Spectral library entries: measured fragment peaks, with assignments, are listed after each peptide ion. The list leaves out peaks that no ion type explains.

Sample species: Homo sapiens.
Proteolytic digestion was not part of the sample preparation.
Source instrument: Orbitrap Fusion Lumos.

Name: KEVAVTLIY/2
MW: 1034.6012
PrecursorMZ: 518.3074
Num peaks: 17
136.076 21 Y immonium
173.129 17 internal VT-CO
182.082 41 y1
201.124 6 internal VT
215.140 4 internal TL
295.167 15 y2
314.688 3 b6++
357.214 3 b3
385.247 3 internal AVTL
527.322 13 b5
610.359 21 b6-H2O
628.370 22 b6
713.461 7 a7
723.445 26 b7-H2O
741.456 100 b7
826.549 3 a8
854.540 36 b8
Confidence: high

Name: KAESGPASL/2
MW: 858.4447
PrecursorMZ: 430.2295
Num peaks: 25
132.102 52 y1
200.140 3 b2
201.124 9 y2-H2O
219.135 62 y2
226.120 2 internal GPA
242.114 2 internal SGP
256.130 3 internal PAS
272.161 3 y3-H2O
313.152 8 internal SGPA
329.183 8 b3
369.215 5 y4-H2O
387.225 2 y4
398.205 3 b4-H2O
416.216 6 b4
426.237 3 y5-H2O
455.227 6 b5-H2O
473.237 57 b5
570.290 19 b6
613.333 23 a7
623.317 17 b7-H2O
641.328 100 b7
700.365 11 a8
710.350 37 b8-H2O
713.350 3 y8-H2O
728.361 66 b8
Confidence: high